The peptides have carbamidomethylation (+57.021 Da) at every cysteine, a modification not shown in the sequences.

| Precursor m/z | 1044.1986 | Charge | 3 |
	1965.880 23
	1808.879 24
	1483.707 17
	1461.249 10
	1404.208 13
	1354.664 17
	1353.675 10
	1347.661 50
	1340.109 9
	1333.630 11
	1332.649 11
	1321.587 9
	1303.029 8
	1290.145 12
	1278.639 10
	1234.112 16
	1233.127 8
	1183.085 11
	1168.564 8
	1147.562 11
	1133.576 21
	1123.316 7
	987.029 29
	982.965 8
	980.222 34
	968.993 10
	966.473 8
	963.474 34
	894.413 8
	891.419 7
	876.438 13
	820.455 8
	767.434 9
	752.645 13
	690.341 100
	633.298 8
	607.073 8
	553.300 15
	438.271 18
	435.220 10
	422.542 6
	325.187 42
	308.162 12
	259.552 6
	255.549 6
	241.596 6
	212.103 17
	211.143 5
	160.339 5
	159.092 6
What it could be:
#1 NPLLDLTALEDKPLDEGYGISSVPSASNSK: high
Theoretical neutral mass: 3129.5718 Da | Precursor mass error: +0.7 ppm | Matched intensity: 42% | Taxon: Homo sapiens | Residues the ladder does not order: N1-P2, L6-T7, A8-E16, G17-Y18, G19-I20, S22-V23, P24-A26, S27-K30
Annotated peaks: 211.14 (internal PL) | 212.10 (b2) | 308.16 (b3-NH3) | 325.19 (b3) | 435.22 (y4) | 438.27 (b4) | 553.30 (b5) | 690.34 (y7) | 767.43 (b7) | 820.46 (b8-H2O) | 876.44 (y9) | 963.47 (y10) | 1133.58 (y12) | 1278.64 (y13-H2O) | 1353.68 (y14)

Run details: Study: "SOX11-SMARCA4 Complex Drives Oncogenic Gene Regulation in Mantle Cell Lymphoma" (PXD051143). This one is from Homo sapiens. Experimental condition: strain: JVM2; material: nuclear protein extract; genotype: BioID2 only (control); treatment: doxycycline 0.1 ug/mL and biotin 50 uM; time: 24 h; extract: streptavidin pull-down of biotinylated proteins. The enzyme used for digestion was trypsin. Tandem mass spectra were obtained on Orbitrap Fusion Lumos by means of HCD fragmentation.